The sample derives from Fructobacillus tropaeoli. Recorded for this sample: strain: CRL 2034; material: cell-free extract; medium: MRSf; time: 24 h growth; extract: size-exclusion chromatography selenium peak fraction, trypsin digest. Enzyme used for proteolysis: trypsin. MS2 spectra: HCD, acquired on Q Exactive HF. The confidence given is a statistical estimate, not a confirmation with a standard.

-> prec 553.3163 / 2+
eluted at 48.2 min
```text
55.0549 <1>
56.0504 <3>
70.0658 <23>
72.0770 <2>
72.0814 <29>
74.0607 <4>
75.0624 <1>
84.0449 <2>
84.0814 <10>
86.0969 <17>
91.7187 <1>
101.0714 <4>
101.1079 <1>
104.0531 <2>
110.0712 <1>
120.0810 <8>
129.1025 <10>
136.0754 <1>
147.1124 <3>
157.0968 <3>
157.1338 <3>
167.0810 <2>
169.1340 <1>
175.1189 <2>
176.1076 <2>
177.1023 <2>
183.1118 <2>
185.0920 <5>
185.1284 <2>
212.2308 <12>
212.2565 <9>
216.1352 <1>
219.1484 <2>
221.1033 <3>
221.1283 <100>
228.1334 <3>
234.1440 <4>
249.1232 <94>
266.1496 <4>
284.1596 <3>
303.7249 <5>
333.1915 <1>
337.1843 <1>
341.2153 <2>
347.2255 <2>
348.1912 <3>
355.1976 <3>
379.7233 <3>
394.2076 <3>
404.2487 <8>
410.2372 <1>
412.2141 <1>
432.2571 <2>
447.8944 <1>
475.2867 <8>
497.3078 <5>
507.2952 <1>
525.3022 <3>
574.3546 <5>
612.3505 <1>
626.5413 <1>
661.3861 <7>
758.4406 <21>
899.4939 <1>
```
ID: TFVPSVAGLSK
Assignment confidence: near certain
Other possibilities: none close
Modified residues: none | Theoretical neutral mass: 1104.6179 Da | Precursor mass error: +0.1 ppm | Matched intensity: 82% | Backbone bonds with an ion: 9 of 10 | Measured neutral mass: 1104.618 Da
Peak identities: 70.07 is imm. P, 72.08 is imm. V, 74.06 is a1, 84.08 is imm. K-17, 86.10 is imm. L/I, 101.11 is imm. K, 120.08 is imm. F, 129.10 is y1-18, 147.11 is y1, 157.10 is int PS-28, 167.08 is int PS-18, 185.09 is int PS, 216.14 is y2-18, 221.13 is a2, 228.13 is int VAG, 234.14 is y2, 249.12 is b2, 266.15 is int VPS-18, 284.16 is int VPS, 341.22 is int VAGL, 347.23 is y3, 348.19 is b3, 355.20 is int PSVA, 379.72 is y8^2+, 404.25 is y4, 475.29 is y5, 525.30 is int PSVAGL, 574.35 is y6, 661.39 is y7, 758.44 is y8